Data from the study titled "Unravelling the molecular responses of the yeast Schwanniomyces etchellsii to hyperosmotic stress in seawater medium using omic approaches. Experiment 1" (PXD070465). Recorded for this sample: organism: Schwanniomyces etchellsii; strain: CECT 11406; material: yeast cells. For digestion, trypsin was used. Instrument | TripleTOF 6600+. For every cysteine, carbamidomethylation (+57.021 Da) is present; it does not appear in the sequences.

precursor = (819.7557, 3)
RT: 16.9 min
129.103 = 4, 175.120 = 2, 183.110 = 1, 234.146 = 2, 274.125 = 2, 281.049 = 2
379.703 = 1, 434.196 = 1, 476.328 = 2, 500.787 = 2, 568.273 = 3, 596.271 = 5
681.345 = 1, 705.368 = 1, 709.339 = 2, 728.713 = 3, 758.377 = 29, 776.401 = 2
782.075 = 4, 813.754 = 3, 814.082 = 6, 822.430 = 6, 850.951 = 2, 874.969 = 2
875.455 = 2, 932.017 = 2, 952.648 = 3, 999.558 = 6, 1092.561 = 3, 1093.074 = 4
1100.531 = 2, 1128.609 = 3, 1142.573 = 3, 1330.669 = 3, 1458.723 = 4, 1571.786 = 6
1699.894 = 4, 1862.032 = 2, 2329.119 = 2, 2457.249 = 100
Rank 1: ICANHLISKEYELKPNIGSDR (99%)
Modified residues: only the fixed ones
Monoisotopic mass: 2456.2482 Da
Mass error: -1.2 ppm
Explained intensity: 37%
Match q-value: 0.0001
Residues whose order the peaks leave open: I1-C2, A3-H5, S8-Y11, P15-I17, G18-D20
Marked peaks:
mz,ion
175.12,y1
274.13,b2
434.20,y4
568.27,a5
596.27,b5
709.34,b6
758.38,y7
813.75,precursor-H2O 3+
814.08,precursor-NH3 3+
822.43,b7
874.97,y15 2+
999.56,y9
1092.56,y19 2+
1128.61,y10
1458.72,b12
1571.79,b13
1699.89,b14
1862.03,y16